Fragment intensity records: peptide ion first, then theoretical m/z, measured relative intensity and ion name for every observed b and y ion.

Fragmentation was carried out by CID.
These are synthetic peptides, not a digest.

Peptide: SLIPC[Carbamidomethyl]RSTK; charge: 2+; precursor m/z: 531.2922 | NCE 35
201.1234 190 b2
314.2074 70 b3
374.6922 440 y6^2
431.2342 250 y7^2
491.2936 10 y4
651.3243 20 y5
748.3770 999 y6
861.4611 50 y7
915.4717 30 b8

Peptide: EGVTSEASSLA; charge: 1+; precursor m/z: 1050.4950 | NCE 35
474.2195 20 b5
577.2828 20 y6
603.2620 78 b6
664.3148 20 y7
674.2991 176 b7
761.3312 196 b8
765.3625 59 y8
848.3632 255 b9
961.4473 999 b10

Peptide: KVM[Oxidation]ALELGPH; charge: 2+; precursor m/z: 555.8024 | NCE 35
156.0768 20 y1
228.1707 90 b2
253.1295 340 y2
276.6425 20 y5^2
310.1510 380 y3
375.2061 80 b3
401.2306 30 b7^2
423.2350 999 y4
429.7413 40 b8^2
442.2207 60 y8^2
446.2432 60 b4
478.2677 30 b9^2
491.7549 210 y9^2
559.3272 20 b5
665.3617 260 y6
688.3698 519 b6
736.3988 629 y7
801.4539 330 b7
858.4753 500 b8
883.4342 849 y8
955.5281 200 b9
982.5026 589 y9

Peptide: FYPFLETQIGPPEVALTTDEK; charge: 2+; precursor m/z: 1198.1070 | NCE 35
492.2300 30 y4
555.2602 10 b4
593.2777 60 y5
668.3442 30 b5
706.3618 60 y6
777.3989 70 y7
797.3868 50 b6
876.4673 40 y8
898.4345 40 b7
1005.5099 20 y9
1026.4932 130 b8
1043.0411 460 y19^2
1102.5626 30 y10
1139.5771 470 b9
1256.6368 999 y12
1369.7209 300 y13
1497.7795 60 y14
1519.7467 20 b13
1598.8271 110 y15
1618.8152 40 b14
1689.8523 20 b15
1727.8698 50 y16
1802.9364 40 b16
1840.9539 20 y17
1903.9840 20 b17

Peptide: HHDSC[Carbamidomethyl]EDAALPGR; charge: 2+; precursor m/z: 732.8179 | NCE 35
275.1251 370 b2
329.1932 430 y3
390.1520 70 b3
442.2773 130 y4
477.1841 20 b4
494.7295 10 y9^2
513.3143 50 y5
568.7249 30 b10^2
584.3515 539 y6
595.7590 20 y11^2
617.2513 10 b11^2
637.2147 50 b5
645.7620 50 b12^2
664.2884 909 y12^2
699.3784 130 y7
766.2573 70 b6
828.4210 60 y8
881.2842 360 b7
952.3214 50 b8
988.4517 60 y9
1023.3585 100 b9
1075.4836 470 y10
1136.4425 470 b10
1190.5106 999 y11
1290.5167 30 b12
1327.5696 60 y12

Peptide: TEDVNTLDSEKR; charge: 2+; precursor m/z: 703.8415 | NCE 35
231.0975 120 b2
303.2139 380 y2
346.1245 410 b3
424.7273 20 y7^2
432.2565 40 y3
445.1929 100 b4
481.7487 70 y8^2
519.2885 629 y4
531.2829 559 y9^2
559.2358 70 b5
588.7964 999 y10^2
616.7857 30 b11^2
634.3155 579 y5
653.3177 70 y11^2
660.2835 90 b6
747.3995 440 y6
773.3676 50 b7
848.4472 450 y7
888.3945 130 b8
962.4902 929 y8
975.4266 20 b9
1061.5586 150 y9
1104.4691 70 b10
1176.5854 210 y10
1232.5641 20 b11

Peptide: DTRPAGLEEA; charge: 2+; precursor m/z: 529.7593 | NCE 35
217.0819 10 b2
219.0975 40 y2
348.1401 50 y3
356.1928 10 b7^2
373.1830 120 b3
420.7141 70 b8^2
461.2242 20 y4
470.2358 20 b4
472.2458 170 y9^2
485.2354 999 b9^2
518.2457 30 y5
541.2729 40 b5
598.2944 20 b6
686.3356 110 y7
711.3784 190 b7
840.4210 240 b8
842.4366 30 y8
969.4636 20 b9

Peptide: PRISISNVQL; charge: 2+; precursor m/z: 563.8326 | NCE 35
254.1611 60 b2
260.1605 140 y2
327.7003 10 b6^2
359.2289 50 y3
367.2452 40 b3
384.7218 90 b7^2
434.2560 260 b8^2
454.2773 40 b4
473.2718 10 y4
498.2853 999 b9^2
567.3613 20 b5
654.3933 50 b6
673.3879 10 y6
768.4363 170 b7
867.5047 529 b8
873.5040 20 y8
995.5632 40 b9